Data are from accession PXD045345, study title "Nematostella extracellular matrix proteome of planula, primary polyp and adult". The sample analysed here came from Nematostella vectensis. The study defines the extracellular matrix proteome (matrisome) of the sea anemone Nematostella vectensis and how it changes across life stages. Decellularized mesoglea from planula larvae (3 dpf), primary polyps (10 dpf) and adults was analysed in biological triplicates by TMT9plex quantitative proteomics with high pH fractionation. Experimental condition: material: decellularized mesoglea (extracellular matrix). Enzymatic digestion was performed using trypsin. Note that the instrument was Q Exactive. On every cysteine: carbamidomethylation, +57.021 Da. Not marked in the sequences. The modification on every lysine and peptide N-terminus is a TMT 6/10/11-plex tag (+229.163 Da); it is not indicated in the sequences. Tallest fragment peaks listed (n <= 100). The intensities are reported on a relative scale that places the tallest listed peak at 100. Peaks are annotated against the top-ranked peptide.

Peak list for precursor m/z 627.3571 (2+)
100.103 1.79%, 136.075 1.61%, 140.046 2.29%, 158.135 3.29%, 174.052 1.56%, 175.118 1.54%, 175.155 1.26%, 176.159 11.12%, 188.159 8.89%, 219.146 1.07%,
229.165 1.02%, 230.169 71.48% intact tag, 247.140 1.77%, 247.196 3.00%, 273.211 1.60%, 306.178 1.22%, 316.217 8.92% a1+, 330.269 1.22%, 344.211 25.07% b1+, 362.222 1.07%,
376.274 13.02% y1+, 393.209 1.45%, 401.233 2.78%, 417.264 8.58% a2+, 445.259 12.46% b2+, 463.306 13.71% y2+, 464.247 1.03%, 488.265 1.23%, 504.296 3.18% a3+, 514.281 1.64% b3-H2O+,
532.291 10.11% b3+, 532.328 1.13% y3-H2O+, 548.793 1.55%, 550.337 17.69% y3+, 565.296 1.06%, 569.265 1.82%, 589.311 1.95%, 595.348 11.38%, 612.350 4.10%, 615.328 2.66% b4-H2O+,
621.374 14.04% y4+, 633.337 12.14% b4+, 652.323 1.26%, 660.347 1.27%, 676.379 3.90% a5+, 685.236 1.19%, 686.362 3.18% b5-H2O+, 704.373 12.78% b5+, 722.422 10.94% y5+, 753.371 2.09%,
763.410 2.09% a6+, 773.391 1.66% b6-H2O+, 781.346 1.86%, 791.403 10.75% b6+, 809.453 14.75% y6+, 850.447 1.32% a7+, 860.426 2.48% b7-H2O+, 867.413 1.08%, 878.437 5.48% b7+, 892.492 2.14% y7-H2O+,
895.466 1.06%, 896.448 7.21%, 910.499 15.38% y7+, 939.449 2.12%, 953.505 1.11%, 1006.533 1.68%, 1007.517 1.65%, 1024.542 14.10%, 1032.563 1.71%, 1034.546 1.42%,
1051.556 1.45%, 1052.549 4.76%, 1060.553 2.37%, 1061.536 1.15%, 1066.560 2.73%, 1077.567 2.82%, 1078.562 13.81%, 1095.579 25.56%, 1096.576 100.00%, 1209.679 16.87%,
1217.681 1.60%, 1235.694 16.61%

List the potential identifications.
NTSTASSK [confident, 99%]

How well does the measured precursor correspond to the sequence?
With a calculated m/z of 627.3587, the error comes to -2.6 ppm.

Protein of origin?
Talin (NEMVEDRAFT_v1g159935, A7RL15), residues 1323 to 1330.

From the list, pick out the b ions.
b1, b2, b3, b4, b5, b6 and b7.

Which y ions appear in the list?
y1, y2, y3, y4, y5, y6 and y7.